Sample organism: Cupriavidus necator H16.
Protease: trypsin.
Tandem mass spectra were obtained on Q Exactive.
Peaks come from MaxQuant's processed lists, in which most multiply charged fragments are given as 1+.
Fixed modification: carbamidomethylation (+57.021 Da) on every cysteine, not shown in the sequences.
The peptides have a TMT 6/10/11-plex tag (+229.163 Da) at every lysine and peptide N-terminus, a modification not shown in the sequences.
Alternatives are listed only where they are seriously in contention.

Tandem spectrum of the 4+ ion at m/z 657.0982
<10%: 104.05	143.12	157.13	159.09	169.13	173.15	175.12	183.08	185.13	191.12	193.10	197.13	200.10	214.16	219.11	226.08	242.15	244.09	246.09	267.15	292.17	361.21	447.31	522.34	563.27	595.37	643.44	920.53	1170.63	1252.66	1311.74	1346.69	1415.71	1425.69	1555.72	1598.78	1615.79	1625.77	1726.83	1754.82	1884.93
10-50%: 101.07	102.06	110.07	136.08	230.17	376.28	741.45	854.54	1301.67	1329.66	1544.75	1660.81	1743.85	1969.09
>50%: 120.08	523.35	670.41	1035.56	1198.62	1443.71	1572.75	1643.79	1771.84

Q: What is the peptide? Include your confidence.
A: MSDKDYMNEAQLAFFK
Probability: 99%

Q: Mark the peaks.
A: 101.07 imm(Q), 102.06 imm(E), 104.05 imm(M), 120.08 imm(F), 136.08 imm(Y), 157.13 int(LA-CO), 185.13 int(LA), 191.12 int(AF-CO), 200.10 int(AQ), 214.16 int(QL-CO), 219.11 int(AF), 226.08 int(NE-H2O), 230.17 intact tag, 242.15 int(QL), 244.09 int(NE), 246.09 int(MN), 361.21 b1+, 376.28 y1+, 523.35 y2+, 563.27 b3+, 670.41 y3+, 741.45 y4+, 854.54 y5+, 920.53 b4+, 1035.56 b5+, 1170.63 a6+, 1198.62 b6+, 1301.67 a7+, 1329.66 b7+, 1415.71 a8+, 1425.69 b8-H2O+, 1443.71 b8+, 1544.75 a9+, 1555.72 b9-NH3+, 1572.75 b9+, 1615.79 a10+, 1625.77 b10-H2O+, 1643.79 b10+, 1743.85 a11+, 1754.82 b11-NH3+, 1771.84 b11+, 1884.93 b12+

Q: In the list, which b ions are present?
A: b1, b3, b4, b5, b6, b7, b8, b9, b10, b11 and b12.